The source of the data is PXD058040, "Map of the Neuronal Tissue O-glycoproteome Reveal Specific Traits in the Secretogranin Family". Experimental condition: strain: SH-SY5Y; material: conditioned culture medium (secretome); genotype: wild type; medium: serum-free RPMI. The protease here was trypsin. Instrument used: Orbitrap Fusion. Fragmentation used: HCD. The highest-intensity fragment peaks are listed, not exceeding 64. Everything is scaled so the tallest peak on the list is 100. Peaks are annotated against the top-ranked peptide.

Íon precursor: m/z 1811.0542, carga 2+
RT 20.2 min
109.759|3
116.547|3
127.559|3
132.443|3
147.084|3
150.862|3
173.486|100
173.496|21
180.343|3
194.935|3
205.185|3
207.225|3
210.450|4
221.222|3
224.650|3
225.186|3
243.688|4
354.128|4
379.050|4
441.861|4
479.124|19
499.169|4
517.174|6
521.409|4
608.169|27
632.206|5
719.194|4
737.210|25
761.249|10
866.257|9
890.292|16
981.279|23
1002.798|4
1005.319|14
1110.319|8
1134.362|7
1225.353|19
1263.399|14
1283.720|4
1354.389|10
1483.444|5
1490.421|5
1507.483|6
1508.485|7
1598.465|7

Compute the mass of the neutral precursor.
Neutral mass: 3620.094 Da; formula: (m/z − 1.00728) × 2.

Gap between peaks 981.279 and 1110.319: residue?
The interval measures 129.040 and matches glutamate (E), residue mass 129.043.

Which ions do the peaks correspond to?
479.124 = y4, 608.169 = y5 +E, 737.210 = y6 +E, 866.257 = y7 +E, 981.279 = y8 +D, 1110.319 = y9 +E, 1225.353 = y10 +D, 1354.389 = y11 +E, 1483.444 = y12 +E, 1598.465 = y13 +D, 517.174 = b4, 632.206 = b5 +D, 761.249 = b6 +E, 890.292 = b7 +E, 1005.319 = b8 +D, 1134.362 = b9 +E, 1263.399 = b10 +E, 1507.483 = b12 +DE, 719.194 = y6-18, 499.169 = b4-18, 1508.485 = b12 isotope

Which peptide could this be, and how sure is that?
EEEEDEEDEEDEEEEEDEEDEDEEEDDDD, very high, 99%

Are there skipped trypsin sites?
No missed cleavages.

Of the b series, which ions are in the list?
b4, b5, b6, b7, b8, b9, b10 and b12.

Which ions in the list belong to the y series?
y4, y5, y6, y7, y8, y9, y10, y11, y12 and y13.

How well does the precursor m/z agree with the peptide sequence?
The error is +1.3 ppm relative to the theoretical m/z of 1811.0519.